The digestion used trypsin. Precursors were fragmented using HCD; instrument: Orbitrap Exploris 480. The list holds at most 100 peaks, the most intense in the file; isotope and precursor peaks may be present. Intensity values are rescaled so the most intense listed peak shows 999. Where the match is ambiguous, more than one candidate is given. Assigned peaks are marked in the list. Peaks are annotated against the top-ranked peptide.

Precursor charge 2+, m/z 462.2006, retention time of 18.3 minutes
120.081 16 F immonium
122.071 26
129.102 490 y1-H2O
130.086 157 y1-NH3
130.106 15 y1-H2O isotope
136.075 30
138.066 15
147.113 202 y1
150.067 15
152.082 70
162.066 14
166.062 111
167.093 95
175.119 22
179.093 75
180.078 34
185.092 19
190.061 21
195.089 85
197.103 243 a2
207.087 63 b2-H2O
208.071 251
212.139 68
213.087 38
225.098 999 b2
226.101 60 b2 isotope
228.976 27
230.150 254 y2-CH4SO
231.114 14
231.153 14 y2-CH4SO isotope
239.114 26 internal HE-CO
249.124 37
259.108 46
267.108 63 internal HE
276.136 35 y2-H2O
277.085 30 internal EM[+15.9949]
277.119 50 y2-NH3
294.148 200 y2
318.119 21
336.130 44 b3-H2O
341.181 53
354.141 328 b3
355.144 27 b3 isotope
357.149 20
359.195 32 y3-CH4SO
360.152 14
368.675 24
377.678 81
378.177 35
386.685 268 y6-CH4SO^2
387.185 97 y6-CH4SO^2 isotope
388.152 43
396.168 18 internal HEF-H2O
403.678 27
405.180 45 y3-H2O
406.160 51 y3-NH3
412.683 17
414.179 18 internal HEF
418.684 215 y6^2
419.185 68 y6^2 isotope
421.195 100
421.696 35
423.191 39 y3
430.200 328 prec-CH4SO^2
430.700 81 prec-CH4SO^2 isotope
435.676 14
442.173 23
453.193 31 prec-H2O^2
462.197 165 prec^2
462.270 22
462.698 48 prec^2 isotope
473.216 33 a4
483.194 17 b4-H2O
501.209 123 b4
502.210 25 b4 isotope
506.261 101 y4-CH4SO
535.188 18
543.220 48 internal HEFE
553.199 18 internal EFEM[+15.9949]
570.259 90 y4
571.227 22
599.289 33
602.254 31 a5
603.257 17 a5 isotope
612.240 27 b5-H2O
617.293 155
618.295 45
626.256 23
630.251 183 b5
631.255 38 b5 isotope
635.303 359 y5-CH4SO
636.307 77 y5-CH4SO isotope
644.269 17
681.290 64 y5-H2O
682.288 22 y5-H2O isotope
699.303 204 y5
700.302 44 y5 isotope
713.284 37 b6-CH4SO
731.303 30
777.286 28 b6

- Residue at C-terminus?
  K, that is, lysine.

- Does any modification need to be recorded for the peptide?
  Yes. Modification entry: oxidation on M6.

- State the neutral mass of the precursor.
  922.387 Da, the result of (m/z minus 1.00728) times 2.

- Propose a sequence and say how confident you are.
  SHEFEM[+15.9949]K (confidence 99%)

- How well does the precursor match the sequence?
  A theoretical m/z of 462.2000 puts the error at +1.3 ppm.

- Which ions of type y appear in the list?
  y1, y2, y3, y4, y5 and y6.

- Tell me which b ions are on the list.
  b2, b3, b4, b5 and b6.

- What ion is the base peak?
  The signal at m/z 225.098 is annotated b2: the first 2 residues (SH), charge 1+.